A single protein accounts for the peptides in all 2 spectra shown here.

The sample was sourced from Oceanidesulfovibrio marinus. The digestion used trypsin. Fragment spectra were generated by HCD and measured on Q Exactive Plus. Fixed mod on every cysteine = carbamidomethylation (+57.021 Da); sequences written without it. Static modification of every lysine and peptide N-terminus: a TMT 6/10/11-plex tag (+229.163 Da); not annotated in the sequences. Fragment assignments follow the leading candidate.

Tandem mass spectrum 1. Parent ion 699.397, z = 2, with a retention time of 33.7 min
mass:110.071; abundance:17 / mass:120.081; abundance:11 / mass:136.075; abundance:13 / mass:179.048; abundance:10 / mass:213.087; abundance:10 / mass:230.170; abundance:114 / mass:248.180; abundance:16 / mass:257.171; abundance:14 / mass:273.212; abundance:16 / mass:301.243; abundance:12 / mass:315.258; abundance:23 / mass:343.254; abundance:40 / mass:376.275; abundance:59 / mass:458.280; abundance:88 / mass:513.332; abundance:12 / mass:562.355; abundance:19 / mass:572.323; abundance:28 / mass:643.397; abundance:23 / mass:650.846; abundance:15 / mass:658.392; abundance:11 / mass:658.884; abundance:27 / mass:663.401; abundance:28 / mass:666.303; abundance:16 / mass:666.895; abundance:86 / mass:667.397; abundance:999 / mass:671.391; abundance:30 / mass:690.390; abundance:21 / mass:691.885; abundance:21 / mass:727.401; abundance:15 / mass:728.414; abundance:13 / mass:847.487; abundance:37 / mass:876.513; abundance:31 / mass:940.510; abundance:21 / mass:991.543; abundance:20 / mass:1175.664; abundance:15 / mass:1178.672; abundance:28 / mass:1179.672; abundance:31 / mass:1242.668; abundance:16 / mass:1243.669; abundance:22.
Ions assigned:
376.275 y1 +K
727.401 y4 +GFM[+15.9949]
940.510 y6 +NV
343.254 b1 +I
458.280 b2 +D
572.323 b3 +N
671.391 b4 +V
728.414 b5 +G
663.401 y4-CH4SO
876.513 y6-CH4SO
991.543 y7-CH4SO
315.258 a1
643.397 a4
667.397 precursor-CH4SO++
690.390 precursor-H2O++
120.081 immonium F
230.170 cleaved tag
ID: IDNVGFM[+15.9949]K 99%

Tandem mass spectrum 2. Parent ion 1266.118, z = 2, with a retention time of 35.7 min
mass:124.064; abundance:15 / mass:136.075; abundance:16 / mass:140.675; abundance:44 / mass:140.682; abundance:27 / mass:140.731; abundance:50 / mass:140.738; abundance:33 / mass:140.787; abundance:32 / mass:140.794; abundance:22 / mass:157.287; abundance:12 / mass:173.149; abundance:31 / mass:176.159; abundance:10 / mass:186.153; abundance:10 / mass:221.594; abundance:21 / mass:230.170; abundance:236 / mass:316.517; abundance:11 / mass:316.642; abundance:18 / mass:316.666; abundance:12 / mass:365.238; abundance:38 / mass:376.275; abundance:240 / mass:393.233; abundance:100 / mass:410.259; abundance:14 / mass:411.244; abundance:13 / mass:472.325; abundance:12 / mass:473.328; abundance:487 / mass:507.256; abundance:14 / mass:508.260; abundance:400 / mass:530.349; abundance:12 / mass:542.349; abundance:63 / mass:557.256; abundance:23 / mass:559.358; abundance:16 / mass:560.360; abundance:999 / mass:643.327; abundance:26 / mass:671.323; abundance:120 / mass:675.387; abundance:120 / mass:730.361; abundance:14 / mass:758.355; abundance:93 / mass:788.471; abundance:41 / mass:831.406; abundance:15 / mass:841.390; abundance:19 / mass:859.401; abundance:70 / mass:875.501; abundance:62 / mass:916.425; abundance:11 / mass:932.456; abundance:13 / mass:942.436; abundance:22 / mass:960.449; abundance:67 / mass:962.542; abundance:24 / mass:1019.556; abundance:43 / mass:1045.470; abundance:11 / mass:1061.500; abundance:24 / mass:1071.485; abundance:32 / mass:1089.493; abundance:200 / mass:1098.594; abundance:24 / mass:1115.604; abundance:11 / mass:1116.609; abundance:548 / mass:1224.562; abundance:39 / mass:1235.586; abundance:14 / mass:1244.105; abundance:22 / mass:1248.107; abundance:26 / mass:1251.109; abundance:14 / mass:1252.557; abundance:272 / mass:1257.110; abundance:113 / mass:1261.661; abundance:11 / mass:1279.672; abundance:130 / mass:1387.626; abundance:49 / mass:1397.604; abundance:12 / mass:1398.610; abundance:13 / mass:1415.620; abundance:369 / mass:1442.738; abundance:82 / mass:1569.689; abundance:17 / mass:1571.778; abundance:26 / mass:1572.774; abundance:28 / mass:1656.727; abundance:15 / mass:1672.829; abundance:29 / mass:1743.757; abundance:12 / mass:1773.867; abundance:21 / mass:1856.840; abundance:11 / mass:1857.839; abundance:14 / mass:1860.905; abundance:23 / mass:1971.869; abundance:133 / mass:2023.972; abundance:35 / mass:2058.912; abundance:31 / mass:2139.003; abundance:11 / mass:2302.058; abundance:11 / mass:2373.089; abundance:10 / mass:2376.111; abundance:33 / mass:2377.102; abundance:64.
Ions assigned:
376.275 y1 +K
473.328 y2 +P
560.360 y3 +S
675.387 y4 +D
788.471 y5 +I
875.501 y6 +S
962.542 y7 +S
1019.556 y8 +G
1116.609 y9 +P
1279.672 y10 +Y
1442.738 y11 +Y
1571.778 y12 +E
1672.829 y13 +T
1773.867 y14 +T
1860.905 y15 +S
2023.972 y16 +Y
2139.003 y17 +D
393.233 b1 +Y
508.260 b2 +D
671.323 b3 +Y
758.355 b4 +S
859.401 b5 +T
960.449 b6 +T
1089.493 b7 +E
1252.557 b8 +Y
1415.620 b9 +Y
1569.689 b11 +PG
1656.727 b12 +S
1743.757 b13 +S
1856.840 b14 +I
1971.869 b15 +D
2058.912 b16 +S
542.349 y3-H2O
1098.594 y9-H2O
1261.661 y10-H2O
841.390 b5-H2O
942.436 b6-H2O
1071.485 b7-H2O
1397.604 b9-H2O
365.238 a1
643.327 a3
730.361 a4
831.406 a5
932.456 a6
1061.500 a7
1224.562 a8
1387.626 a9
1257.110 precursor-H2O++
557.256 internal PGSSID
136.075 immonium Y
230.170 cleaved tag
1398.610 b9-H2O 13C
1572.774 y12 13C
1857.839 b14 13C
ID: YDYSTTEYYPGSSIDSPK 99%

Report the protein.
DKNYY family protein (E8L03_03295, A0ABX6NBP6).

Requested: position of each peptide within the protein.
IDNVGFMK (40-47), YDYSTTEYYPGSSIDSPK (107-124).

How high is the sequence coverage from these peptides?
Together they cover 26 out of 315 residues (8%).